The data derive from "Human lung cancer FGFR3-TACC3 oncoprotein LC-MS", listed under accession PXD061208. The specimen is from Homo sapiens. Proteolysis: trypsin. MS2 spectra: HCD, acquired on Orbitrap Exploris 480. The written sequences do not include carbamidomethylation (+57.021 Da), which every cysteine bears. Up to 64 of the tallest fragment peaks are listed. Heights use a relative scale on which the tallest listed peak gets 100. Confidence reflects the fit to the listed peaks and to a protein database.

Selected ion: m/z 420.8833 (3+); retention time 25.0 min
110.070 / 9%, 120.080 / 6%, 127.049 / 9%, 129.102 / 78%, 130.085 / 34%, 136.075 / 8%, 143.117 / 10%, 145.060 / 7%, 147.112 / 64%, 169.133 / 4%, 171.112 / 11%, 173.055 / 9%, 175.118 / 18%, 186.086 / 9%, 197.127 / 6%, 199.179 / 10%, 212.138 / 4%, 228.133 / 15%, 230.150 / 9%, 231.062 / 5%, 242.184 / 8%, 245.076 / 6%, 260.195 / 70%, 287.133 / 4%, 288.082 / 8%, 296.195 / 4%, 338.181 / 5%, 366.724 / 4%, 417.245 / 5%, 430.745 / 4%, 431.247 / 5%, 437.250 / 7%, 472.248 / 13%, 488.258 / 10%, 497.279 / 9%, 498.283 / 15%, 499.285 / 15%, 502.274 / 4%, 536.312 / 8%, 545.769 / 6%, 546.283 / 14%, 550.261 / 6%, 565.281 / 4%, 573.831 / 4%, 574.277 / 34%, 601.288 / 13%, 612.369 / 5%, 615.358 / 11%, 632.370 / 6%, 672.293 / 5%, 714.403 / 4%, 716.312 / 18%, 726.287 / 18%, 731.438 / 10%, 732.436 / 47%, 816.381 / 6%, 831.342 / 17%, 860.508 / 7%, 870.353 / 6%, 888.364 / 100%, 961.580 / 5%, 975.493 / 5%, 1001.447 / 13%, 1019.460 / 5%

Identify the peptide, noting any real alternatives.
LGDDEVRTDLK (99%)

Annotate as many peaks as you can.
{"129.102": "y1-18", "130.085": "y1-17", "143.117": "a2", "147.112": "y1", "171.112": "b2", "242.184": "y2-18", "260.195": "y2", "288.082": "internal GDD", "430.745": "y7^2+", "472.248": "internal VRTD", "488.258": "y8^2+", "545.769": "y9^2+", "565.281": "y10-18^2+", "574.277": "y10^2+", "632.370": "y5", "714.403": "y6-17", "731.438": "y6", "1001.447": "b9"}

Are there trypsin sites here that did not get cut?
The enzyme failed to cut after R7, giving a count of 1.

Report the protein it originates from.
Caprin-1 (CAPRIN1, Q14444), residues 159 to 169.